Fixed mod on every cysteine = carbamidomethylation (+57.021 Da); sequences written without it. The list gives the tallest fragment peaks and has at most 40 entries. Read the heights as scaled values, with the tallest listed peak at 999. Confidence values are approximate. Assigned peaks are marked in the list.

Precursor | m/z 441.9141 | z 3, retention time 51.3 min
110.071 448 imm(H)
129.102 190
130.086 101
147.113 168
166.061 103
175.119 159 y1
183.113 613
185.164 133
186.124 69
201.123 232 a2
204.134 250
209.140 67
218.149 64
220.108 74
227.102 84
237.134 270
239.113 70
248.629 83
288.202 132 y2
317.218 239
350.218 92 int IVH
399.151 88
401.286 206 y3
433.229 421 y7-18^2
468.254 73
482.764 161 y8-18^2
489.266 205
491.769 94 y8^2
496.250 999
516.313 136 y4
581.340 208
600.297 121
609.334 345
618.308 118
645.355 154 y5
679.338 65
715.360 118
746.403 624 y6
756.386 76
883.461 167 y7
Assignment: EVIVHTEDIIR (near certain, 99%)
Modified residues: none
Calculated monoisotopic mass: 1322.7194 Da
Matched intensity: 38%
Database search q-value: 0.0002
Source protein: Exocyst complex component 6 (EXOC6, Q8TAG9)
Position in protein: 107-117
Protein's organism: Homo sapiens
Observed mass: 1322.720 Da
Order not shown by the fragments: E1-I3

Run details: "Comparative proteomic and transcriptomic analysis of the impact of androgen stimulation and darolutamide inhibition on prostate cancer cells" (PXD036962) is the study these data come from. Organism(s): Homo sapiens. VCaP cells lysed in 5% SDS, trypsin digestion (S-trap), high-pH reverse phase fractionation into 6 fractions, 2 h nanoLC-MS/MS on Q Exactive Plus, label-free quantification with MaxQuant. The sample: strain: VCaP; material: prostate cancer cell line. Protein cleavage by trypsin. Tandem mass spectra were obtained on Q Exactive Plus by means of HCD fragmentation.